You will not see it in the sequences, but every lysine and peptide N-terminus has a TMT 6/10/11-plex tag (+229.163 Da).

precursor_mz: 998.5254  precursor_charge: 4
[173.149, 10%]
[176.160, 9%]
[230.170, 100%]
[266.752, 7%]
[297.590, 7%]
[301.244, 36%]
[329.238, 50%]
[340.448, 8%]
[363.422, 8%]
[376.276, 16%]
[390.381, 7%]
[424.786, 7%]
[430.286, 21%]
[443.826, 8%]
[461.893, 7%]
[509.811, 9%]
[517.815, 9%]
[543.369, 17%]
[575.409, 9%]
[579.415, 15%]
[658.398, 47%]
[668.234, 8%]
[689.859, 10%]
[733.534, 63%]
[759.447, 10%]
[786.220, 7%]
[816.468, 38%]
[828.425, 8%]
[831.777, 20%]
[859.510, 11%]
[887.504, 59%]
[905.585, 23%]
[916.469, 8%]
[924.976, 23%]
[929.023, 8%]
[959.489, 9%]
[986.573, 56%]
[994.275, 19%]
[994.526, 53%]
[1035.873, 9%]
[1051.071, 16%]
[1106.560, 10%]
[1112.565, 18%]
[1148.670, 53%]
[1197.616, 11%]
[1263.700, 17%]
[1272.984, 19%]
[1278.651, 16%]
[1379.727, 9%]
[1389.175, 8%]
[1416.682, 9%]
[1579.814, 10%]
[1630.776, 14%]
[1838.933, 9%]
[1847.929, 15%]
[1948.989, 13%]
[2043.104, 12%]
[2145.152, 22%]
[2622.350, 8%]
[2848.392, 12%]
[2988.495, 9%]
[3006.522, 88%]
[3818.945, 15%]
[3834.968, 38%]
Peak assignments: 376.276 -> y1 +K | 733.534 -> y2 +K | 424.786 -> y3^2+ +D | 905.585 -> y4 +G | 517.815 -> y5^2+ +E | 1148.670 -> y6 +N | 1263.700 -> y7 +D | 689.859 -> y8^2+ +D | 1847.929 -> y13 | 1948.989 -> y14 +T | 916.469 -> y29^4+ | 329.238 -> b1 +V | 430.286 -> b2 +T | 543.369 -> b3 +L | 658.398 -> b4 +D | 759.447 -> b5 +T | 816.468 -> b6 +G | 887.504 -> b7 +A | 986.573 -> b8 +V | 929.023 -> b14^2+ | 2043.104 -> b16 +GE | 2988.495 -> y22-NH3 | 1579.814 -> y24-NH3^2+ | 301.244 -> a1 | 859.510 -> a7 | 994.275 -> precursor-NH3^4+ | 230.170 -> cleaved tag | 994.526 -> precursor-NH3^4+ isotope
Rank 1: VTLDTGAVPASEEKGETPTAAEDDNEGDKK
Certainty: firm
Alternatives: none found
Chemical formula: C158[13C]16H284N38[15N]4O63
Monoisotopic mass: 3990.0729 Da
Cleavages seen: 19 of 29
Observed mass: 3990.072 Da

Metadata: Sampled organism(s): Canis lupus familiaris. The sample: strain: MDCK-II. enzyme=trypsin. Data acquired on Orbitrap Fusion Lumos.